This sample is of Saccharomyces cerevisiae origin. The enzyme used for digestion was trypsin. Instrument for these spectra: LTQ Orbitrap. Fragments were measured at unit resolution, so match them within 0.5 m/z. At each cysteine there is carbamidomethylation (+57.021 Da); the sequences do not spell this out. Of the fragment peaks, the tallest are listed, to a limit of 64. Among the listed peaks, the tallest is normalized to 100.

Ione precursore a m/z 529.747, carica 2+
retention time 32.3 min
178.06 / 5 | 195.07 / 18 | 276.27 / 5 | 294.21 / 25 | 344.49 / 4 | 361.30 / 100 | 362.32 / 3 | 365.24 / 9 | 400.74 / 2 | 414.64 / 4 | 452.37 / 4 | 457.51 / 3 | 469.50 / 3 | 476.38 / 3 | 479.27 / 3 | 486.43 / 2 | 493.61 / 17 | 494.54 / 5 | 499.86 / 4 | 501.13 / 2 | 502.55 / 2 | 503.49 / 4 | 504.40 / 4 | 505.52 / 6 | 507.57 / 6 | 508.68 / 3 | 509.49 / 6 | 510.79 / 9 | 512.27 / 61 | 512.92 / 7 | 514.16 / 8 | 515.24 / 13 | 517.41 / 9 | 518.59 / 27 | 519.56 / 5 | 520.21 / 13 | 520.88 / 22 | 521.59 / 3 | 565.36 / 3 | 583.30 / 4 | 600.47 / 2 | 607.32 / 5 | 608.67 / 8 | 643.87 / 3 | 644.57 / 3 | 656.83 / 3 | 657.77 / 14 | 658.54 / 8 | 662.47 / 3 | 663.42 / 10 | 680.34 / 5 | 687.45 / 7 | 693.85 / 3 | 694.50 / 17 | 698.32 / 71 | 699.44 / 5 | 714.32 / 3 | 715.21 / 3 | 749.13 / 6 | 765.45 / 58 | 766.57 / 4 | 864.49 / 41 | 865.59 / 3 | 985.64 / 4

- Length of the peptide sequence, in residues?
  Residues: 9.

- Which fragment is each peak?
  y2 +WR = 361.30 | y3 +D = 476.38 | y4 +M = 607.32 | y5 +S = 694.50 | y6 +A = 765.45 | y7 +V = 864.49 | b2 +GH = 195.07 | b3 +V = 294.21 | b4 +A = 365.24 | b5 +S = 452.37 | b6 +M = 583.30 | b7 +D = 698.32 | b3-18 = 276.27 | b6-18 = 565.36 | b7-18 = 680.34 | parent-18(2+) = 520.88 | y2 13C = 362.32 | b7 13C = 699.44 | y6 13C = 766.57 | y7 13C = 865.59

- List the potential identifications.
  GHVASMDWR
Confidence in the match: 99%

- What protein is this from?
  U3 small nucleolar RNA-associated protein 7 (UTP7, P40055), residues 132 to 140.

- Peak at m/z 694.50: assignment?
  m/z 694.50 represents y5, namely the last 5 residues (SMDWR), charge 1+.

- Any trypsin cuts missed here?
  There are none.